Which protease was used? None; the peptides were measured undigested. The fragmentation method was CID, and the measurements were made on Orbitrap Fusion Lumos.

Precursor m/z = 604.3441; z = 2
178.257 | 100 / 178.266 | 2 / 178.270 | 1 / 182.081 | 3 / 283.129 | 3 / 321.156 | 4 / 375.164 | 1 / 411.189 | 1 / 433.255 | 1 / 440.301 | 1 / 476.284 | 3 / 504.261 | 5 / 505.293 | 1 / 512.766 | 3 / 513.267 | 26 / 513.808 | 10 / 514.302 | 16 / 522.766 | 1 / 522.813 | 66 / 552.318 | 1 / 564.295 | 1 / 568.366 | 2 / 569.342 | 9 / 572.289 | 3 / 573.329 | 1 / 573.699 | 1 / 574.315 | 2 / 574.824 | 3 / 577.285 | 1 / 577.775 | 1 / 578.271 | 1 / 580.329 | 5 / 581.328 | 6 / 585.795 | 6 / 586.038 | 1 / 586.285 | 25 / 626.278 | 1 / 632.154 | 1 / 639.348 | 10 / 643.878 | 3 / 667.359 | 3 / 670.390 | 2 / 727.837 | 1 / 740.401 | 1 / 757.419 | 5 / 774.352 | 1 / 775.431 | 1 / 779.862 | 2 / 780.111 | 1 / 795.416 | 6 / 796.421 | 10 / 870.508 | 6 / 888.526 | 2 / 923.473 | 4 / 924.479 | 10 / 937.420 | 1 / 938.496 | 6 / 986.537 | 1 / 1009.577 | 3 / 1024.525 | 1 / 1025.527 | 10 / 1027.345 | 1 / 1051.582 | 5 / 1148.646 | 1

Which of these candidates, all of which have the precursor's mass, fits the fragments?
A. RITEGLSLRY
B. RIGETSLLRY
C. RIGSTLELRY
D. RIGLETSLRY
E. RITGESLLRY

RIGLETSLRY (D). Matches among the b and y ions: 7 for A, 6 for B, 6 for C, 10 for D and 6 for E.

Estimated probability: 0.99
Ion assignments: 182.081 (y1), 321.156 (y2-NH3), 440.301 (b4), 505.293 (b9-NH3^2+), 513.808 (b9^2+), 552.318 (b5-NH3), 569.342 (b5), 639.348 (y5), 670.390 (b6), 740.401 (b7-NH3), 757.419 (b7), 870.508 (b8), 938.496 (y8), 1009.577 (b9-NH3), 1051.582 (y9)
Apparently also in the isolation window: RLYFSQQTY, charge 2, m/z 603.30; its peaks: 283.129 (y2), 411.189 (y3), 433.255 (b3), 580.329 (b4), 626.278 (y5), 667.359 (b5), 795.416 (b6), 923.473 (b7), 1024.525 (b8)